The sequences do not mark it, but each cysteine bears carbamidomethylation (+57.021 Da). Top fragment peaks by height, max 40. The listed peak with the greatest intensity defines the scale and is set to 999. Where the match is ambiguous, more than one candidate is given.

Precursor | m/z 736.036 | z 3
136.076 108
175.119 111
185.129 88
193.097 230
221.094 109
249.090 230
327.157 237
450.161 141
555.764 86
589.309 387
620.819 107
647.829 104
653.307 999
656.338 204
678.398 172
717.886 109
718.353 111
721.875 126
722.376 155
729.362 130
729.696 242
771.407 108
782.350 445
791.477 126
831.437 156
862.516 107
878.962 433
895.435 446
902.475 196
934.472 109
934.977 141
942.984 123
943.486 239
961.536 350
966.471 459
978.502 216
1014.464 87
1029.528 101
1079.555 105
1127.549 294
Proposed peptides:
- GYNDPGNKPALIALEPM[+15.9949]YAR	high
Chemical formula: C98H152N26O30S; Share of listed intensity explained: 62%; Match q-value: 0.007; Organism: Caenorhabditis elegans; Neutral mass: 2205.086 Da; Peptide ends: one end was not made by the enzyme; Order not fixed by the main ion series: G1-Y2, N3-D4, P5-A10, P16-A19
Fragment matches: 136.08 Y immonium, 175.12 y_1+, 185.13 int. AL, 193.10 a_2+, 221.09 b_2+, 327.16 y_5++, 450.16 b_4+, 555.76 b_11-NH3++, 589.31 y_5-CH4SO+, 620.82 b_12++, 647.83 b_13-NH3++, 653.31 y_5+, 656.34 b_13++, 718.35 y_6-CH4SO+, 782.35 y_6+, 831.44 y_7-CH4SO+, 895.44 y_7+, 902.48 y_8-CH4SO+, 966.47 y_8+, 1014.46 b_10+, 1079.56 y_9+, 1127.55 b_11+

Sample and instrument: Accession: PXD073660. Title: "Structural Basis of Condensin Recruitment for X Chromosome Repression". The sample originates from Caenorhabditis elegans. The proteins were cleaved with trypsin. MS used: Orbitrap Ascend.